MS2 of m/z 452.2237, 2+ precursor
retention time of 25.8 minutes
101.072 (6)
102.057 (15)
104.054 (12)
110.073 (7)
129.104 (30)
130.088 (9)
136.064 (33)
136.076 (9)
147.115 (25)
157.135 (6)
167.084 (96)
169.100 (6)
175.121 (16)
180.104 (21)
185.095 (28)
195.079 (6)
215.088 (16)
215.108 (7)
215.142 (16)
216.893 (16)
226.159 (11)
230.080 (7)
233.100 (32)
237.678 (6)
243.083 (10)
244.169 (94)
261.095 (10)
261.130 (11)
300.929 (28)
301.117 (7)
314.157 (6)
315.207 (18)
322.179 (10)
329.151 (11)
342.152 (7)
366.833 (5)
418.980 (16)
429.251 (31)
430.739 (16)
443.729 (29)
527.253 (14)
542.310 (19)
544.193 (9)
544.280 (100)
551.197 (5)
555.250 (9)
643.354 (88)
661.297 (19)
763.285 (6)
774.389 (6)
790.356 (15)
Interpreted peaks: {"102.057": "a1", "104.054": "imm. M", "129.104": "y1-H2O", "130.088": "y1-NH3", "147.115": "y1", "169.100": "AP internal", "215.108": "VD internal", "226.159": "y2-H2O", "230.080": "DN internal", "233.100": "a2", "243.083": "b2-H2O", "244.169": "y2", "261.095": "b2", "301.117": "DNA internal", "315.207": "y3", "322.179": "y6++", "329.151": "VDN internal", "342.152": "b3-H2O", "429.251": "y4", "527.253": "y5-NH3", "544.280": "y5", "643.354": "y6", "774.389": "y7"}
Assignment: EMVDNAPK
Conf.: 99%
Calculated monoisotopic mass: 902.4168 Da; Intensity explained: 54%; Bond coverage: 7 of 7; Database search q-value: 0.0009; Protein: Large ribosomal subunit protein bL12 (rplL, A0A1D2L462); Taxon: Brochothrix thermosphacta; Measured neutral mass: 902.433 Da

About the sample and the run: enzyme=trypsin. Data were collected with HCD fragmentation on Q Exactive HF-X.